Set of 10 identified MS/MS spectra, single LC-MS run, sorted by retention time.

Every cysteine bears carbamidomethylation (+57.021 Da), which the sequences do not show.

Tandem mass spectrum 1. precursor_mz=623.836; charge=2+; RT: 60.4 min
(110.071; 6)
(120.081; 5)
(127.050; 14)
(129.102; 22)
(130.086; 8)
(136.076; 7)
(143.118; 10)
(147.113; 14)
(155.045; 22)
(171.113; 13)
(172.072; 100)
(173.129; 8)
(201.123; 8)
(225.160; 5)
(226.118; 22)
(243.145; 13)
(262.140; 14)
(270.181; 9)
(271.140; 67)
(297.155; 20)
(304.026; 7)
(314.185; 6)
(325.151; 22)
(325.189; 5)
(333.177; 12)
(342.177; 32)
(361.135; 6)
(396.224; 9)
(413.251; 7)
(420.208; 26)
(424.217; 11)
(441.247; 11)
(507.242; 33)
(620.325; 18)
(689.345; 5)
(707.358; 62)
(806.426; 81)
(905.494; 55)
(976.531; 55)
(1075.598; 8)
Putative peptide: GNVAVVSLSSADK (0.99)
Formula: C52H91N15O20
Fragment assignments: [(129.102, "y1-H2O+"), (130.086, "y1-NH3+"), (143.118, "internal-VA-CO"), (147.113, "y1+"), (155.045, "b2-NH3+"), (171.113, "internal-VA"), (172.072, "b2+"), (173.129, "internal-SL-CO"), (201.123, "internal-SL"), (243.145, "a3+"), (262.140, "y2+"), (270.181, "internal-VAV"), (271.140, "b3+"), (314.185, "a4+"), (325.151, "b4-NH3+"), (333.177, "y3+"), (342.177, "b4+"), (361.135, "internal-SSAD"), (413.251, "a5+"), (420.208, "y4+"), (424.217, "b5-NH3+"), (441.247, "b5+"), (507.242, "y5+"), (620.325, "y6+"), (689.345, "y7-H2O+"), (707.358, "y7+"), (806.426, "y8+"), (905.494, "y9+"), (976.531, "y10+"), (1075.598, "y11+")]

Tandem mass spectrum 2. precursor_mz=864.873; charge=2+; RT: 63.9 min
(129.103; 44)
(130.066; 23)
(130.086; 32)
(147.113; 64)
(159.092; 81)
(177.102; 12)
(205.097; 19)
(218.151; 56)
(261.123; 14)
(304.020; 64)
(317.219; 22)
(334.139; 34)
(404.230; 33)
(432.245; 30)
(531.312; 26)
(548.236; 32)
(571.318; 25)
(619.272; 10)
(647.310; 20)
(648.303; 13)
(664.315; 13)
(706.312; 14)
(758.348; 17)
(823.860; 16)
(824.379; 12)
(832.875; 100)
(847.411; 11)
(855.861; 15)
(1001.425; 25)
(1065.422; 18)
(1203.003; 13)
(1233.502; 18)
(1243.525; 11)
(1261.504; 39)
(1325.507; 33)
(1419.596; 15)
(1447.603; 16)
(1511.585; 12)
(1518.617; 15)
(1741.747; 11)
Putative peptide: EAGEYRPM[Oxidation]DMEWAK (0.90)
Formula: C74H109N19O25S2
Fragment assignments: [(129.103, "y1-H2O+"), (130.086, "y1-NH3+"), (147.113, "y1+"), (159.092, "imm. W"), (218.151, "y2+"), (404.230, "y3+"), (664.315, "y5+"), (706.312, "b6+"), (832.875, "parent-CH4SO++"), (855.861, "parent-H2O++"), (1001.425, "b9-CH4SO+"), (1065.422, "b9+"), (1261.504, "b11-CH4SO+"), (1325.507, "b11+"), (1511.585, "b12+")]

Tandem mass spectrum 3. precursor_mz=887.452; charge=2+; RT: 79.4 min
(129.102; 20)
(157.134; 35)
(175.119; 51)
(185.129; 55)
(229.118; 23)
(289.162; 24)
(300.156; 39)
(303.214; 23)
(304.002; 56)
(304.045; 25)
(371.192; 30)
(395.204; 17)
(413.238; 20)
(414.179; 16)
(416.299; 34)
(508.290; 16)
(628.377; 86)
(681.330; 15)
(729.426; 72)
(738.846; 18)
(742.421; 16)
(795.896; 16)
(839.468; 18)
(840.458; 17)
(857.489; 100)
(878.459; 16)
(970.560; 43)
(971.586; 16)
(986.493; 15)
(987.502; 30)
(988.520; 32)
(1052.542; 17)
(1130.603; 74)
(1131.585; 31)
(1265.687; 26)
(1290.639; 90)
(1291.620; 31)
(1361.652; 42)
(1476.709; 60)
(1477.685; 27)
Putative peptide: LAIDACCIQTPDIKR (0.99)
Formula: C74H128N22O24S2
Fragment assignments: [(157.134, "a2+"), (175.119, "y1+"), (185.129, "b2+"), (229.118, "internal-ID"), (300.156, "internal-AID"), (303.214, "y2+"), (371.192, "internal-AIDA"), (413.238, "b4+"), (416.299, "y3+"), (628.377, "y5+"), (681.330, "y11++"), (729.426, "y6+"), (738.846, "y12++"), (839.468, "y7-H2O+"), (840.458, "y7-NH3+"), (857.489, "y7+"), (878.459, "parent-H2O++"), (970.560, "y8+"), (1130.603, "y9+"), (1290.639, "y10+"), (1361.652, "y11+"), (1476.709, "y12+")]

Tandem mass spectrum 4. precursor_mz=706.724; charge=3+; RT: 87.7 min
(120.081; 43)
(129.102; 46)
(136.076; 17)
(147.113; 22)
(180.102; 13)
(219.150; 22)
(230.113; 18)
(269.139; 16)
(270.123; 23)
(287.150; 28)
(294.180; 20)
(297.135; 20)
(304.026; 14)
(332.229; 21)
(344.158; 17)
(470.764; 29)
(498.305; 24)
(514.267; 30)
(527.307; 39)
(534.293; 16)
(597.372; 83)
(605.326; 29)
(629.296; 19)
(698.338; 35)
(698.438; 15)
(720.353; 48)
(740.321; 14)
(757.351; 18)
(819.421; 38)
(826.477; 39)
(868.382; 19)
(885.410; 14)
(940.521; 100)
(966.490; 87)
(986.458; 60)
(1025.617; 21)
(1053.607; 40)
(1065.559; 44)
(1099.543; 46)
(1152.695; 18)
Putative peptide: RDILVTQNLVFVDASDKGK (0.99)
Formula: C93H156N26O30
Fragment assignments: [(120.081, "imm. F"), (129.102, "y1-H2O+"), (147.113, "y1+"), (230.113, "internal-TQ"), (332.229, "y3+"), (344.158, "internal-TQN"), (470.764, "b8++"), (498.305, "b4+"), (527.307, "b9++"), (534.293, "y5+"), (597.372, "b5+"), (605.326, "y6+"), (720.353, "y7+"), (819.421, "y8+"), (826.477, "b7+"), (940.521, "b8+"), (966.490, "y9+"), (1025.617, "a9+"), (1053.607, "b9+"), (1065.559, "y10+")]

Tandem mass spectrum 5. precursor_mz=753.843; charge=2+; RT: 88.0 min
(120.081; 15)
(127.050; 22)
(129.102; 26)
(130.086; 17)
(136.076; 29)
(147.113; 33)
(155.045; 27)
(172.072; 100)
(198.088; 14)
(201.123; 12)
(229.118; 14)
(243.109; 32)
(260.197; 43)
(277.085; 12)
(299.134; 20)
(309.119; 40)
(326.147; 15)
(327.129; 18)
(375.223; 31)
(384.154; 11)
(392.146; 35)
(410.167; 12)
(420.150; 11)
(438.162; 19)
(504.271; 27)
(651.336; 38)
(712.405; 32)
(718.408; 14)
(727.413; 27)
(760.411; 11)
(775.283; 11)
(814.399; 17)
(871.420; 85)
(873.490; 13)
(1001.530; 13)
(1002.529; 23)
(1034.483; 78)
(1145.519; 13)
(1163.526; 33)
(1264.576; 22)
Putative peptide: GNATEYGYFEDLK (0.99)
Formula: C68H95N15O24
Fragment assignments: [(120.081, "imm. F"), (129.102, "y1-H2O+"), (130.086, "y1-NH3+"), (136.076, "imm. Y"), (147.113, "y1+"), (155.045, "b2-NH3+"), (172.072, "b2+"), (201.123, "internal-DL-CO"), (229.118, "internal-DL"), (243.109, "b3+"), (260.197, "y2+"), (326.147, "b4-H2O+"), (327.129, "b4-NH3+"), (375.223, "y3+"), (384.154, "internal-YGY"), (392.146, "internal-FED"), (504.271, "y4+"), (651.336, "y5+"), (814.399, "y6+"), (871.420, "y7+"), (1034.483, "y8+"), (1145.519, "y9-H2O+"), (1163.526, "y9+"), (1264.576, "y10+")]

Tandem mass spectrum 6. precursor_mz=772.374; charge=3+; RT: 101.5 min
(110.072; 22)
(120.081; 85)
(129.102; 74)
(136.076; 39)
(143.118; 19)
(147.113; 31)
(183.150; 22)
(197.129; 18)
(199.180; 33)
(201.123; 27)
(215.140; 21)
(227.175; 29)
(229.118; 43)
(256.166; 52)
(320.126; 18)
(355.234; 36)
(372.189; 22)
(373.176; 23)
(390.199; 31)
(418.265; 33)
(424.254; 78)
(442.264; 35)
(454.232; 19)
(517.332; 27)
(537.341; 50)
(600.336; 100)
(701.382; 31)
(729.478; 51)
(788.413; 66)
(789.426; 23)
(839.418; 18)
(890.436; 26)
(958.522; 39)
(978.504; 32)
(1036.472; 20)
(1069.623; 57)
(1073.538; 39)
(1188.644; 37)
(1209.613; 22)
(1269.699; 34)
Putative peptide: QSGKESYDSLFDGLSTPIQDK (0.90)
Formula: C100H155N25O38
Fragment assignments: [(120.081, "imm. F"), (129.102, "y1-H2O+"), (136.076, "imm. Y"), (147.113, "y1+"), (320.126, "internal-FDG"), (372.189, "y3-H2O+"), (373.176, "y3-NH3+"), (390.199, "y3+"), (454.232, "internal-PIQD"), (600.336, "y5+"), (701.382, "y6+"), (788.413, "y7+"), (958.522, "y9+"), (1073.538, "y10+")]

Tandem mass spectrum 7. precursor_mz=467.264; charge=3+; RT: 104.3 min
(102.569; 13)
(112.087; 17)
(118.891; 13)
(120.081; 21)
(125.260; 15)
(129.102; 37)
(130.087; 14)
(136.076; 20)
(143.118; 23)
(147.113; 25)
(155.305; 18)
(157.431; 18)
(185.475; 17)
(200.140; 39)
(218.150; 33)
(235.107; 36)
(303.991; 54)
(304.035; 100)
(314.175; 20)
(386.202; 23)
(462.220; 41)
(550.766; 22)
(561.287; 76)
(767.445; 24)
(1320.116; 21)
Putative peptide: VANTIINIVEDAK (0.90)
Formula: C61H106N16O21
Fragment assignments: [(129.102, "y1-H2O+"), (130.087, "y1-NH3+"), (143.118, "a2+"), (147.113, "y1+"), (200.140, "y2-H2O+"), (218.150, "y2+"), (386.202, "b4+"), (462.220, "y4+"), (561.287, "y5+")]

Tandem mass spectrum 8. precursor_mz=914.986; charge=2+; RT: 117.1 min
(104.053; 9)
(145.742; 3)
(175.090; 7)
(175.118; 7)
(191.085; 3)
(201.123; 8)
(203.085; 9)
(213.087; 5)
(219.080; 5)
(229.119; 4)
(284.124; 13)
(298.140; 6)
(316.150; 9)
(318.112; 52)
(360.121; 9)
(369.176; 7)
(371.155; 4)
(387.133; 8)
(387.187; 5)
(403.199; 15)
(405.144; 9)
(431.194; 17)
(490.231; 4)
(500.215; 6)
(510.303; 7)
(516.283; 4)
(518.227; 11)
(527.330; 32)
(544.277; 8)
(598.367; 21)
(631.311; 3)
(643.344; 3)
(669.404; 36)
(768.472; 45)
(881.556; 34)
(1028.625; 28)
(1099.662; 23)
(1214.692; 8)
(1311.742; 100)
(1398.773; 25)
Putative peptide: MADLSPDAFIVAAPGVVR (0.99)
Formula: C82H133N21O24S
Fragment assignments: [(104.053, "imm. M"), (175.090, "a2+"), (175.118, "y1+"), (201.123, "internal-LS"), (203.085, "b2+"), (213.087, "internal-PD"), (229.119, "internal-DL"), (284.124, "internal-PDA"), (298.140, "internal-DLS-H2O"), (316.150, "internal-DLS"), (318.112, "b3+"), (371.155, "internal-SPDA"), (387.187, "internal-ADLS"), (403.199, "a4+"), (431.194, "b4+"), (490.231, "a5+"), (500.215, "b5-H2O+"), (510.303, "y5-NH3+"), (518.227, "b5+"), (527.330, "y5+"), (544.277, "internal-PDAFI"), (598.367, "y6+"), (643.344, "internal-PDAFIV"), (669.404, "y7+"), (768.472, "y8+"), (881.556, "y9+"), (1028.625, "y10+"), (1099.662, "y11+"), (1214.692, "y12+"), (1311.742, "y13+"), (1398.773, "y14+")]

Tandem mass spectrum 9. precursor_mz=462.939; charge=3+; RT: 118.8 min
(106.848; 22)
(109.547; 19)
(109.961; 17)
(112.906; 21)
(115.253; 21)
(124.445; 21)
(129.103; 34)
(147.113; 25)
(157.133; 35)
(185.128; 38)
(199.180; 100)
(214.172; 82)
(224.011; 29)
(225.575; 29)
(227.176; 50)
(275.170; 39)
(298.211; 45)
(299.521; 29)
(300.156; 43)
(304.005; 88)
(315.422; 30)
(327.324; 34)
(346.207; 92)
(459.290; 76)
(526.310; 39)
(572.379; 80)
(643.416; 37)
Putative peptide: LIALDMSALIAGAK (0.99)
Formula: C62H111N15O18S
Fragment assignments: [(129.103, "y1-H2O+"), (147.113, "y1+"), (157.133, "internal-IA-CO"), (185.128, "internal-IA"), (199.180, "a2+"), (227.176, "b2+"), (275.170, "y3+"), (298.211, "b3+"), (300.156, "internal-ALD"), (346.207, "y4+"), (459.290, "y5+"), (572.379, "y6+"), (643.416, "y7+")]

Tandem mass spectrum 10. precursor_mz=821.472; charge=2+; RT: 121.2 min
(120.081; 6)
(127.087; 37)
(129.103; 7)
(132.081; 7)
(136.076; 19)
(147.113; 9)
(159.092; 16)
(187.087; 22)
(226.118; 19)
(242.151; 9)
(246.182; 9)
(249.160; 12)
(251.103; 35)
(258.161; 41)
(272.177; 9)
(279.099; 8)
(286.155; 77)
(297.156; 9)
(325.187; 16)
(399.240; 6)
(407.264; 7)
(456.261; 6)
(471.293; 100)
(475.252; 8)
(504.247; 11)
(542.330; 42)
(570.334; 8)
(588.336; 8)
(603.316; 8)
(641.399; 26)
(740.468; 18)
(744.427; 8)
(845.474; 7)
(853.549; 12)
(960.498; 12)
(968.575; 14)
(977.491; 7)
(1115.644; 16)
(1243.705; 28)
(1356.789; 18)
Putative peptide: VWLGAFDLVVAPQVK (0.99)
Formula: C80H124N18O19
Fragment assignments: [(120.081, "imm. F"), (129.103, "y1-H2O+"), (147.113, "y1+"), (159.092, "imm. W"), (226.118, "internal-PQ"), (242.151, "internal-LGA"), (246.182, "y2+"), (258.161, "a2+"), (286.155, "b2+"), (297.156, "internal-APQ"), (325.187, "internal-PQV"), (399.240, "b3+"), (456.261, "b4+"), (471.293, "y4+"), (542.330, "y5+"), (641.399, "y6+"), (740.468, "y7+"), (853.549, "y8+"), (968.575, "y9+"), (1115.644, "y10+"), (1243.705, "y12+"), (1356.789, "y13+")]
Probably mixed in: LYGASTPVSIIATDIDTGVLQEAK [z=3] - y4+ 475.252, y5+ 588.336, y7+ 744.427, y8+ 845.474, y9+ 960.498

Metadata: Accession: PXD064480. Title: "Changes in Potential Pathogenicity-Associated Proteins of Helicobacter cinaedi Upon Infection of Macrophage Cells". The biological source of the sample is Helicobacter cinaedi CCUG 18818 = ATCC BAA-847. Sample conditions: strain: ATCC BAA-847. Proteins were digested with trypsin. What were the spectra measured on? Q Exactive HF.